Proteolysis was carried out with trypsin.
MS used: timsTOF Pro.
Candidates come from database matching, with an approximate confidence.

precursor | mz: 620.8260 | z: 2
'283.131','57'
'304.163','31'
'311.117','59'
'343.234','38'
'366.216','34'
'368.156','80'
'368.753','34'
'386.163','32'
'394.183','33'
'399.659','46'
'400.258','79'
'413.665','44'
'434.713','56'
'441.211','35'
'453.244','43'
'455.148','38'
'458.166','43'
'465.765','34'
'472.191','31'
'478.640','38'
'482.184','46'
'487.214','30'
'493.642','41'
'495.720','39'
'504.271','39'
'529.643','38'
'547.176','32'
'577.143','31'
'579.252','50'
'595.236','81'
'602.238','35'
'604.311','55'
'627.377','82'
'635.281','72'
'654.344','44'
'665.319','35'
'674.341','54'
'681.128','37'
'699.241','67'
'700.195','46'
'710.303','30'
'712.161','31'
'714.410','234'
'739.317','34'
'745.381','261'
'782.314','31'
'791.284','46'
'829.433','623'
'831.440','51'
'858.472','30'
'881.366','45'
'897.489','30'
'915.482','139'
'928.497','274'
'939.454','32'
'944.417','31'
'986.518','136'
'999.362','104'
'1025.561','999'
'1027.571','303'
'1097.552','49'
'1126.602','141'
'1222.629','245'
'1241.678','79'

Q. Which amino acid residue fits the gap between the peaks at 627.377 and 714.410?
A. Between the peaks lies a gap of 87.033, matching serine (S), for which the residue mass is 87.032.

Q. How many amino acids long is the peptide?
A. Residues: 13.

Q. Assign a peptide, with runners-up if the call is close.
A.
1. NTPVN(+0.98)SGGIGPVK - 99%

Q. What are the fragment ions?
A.
- 343.234: y3
- 400.258: y4
- 627.377: y7
- 714.410: y8
- 829.433: y9
- 928.497: y10
- 1025.561: y11
- 1126.602: y12
- 504.271: y11-H2O^2+
- 710.303: b8-H2O

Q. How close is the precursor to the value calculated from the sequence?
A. The m/z should be 620.8302 in theory, so the error is -6.8 ppm.

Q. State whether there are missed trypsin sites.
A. Count: 0.

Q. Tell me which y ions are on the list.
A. y3, y4, y7, y8, y9, y10, y11 and y12.

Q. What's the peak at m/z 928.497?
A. The m/z 928.497 peak is y10, meaning the last 10 residues (VNSGGIGPVK), charge 1+.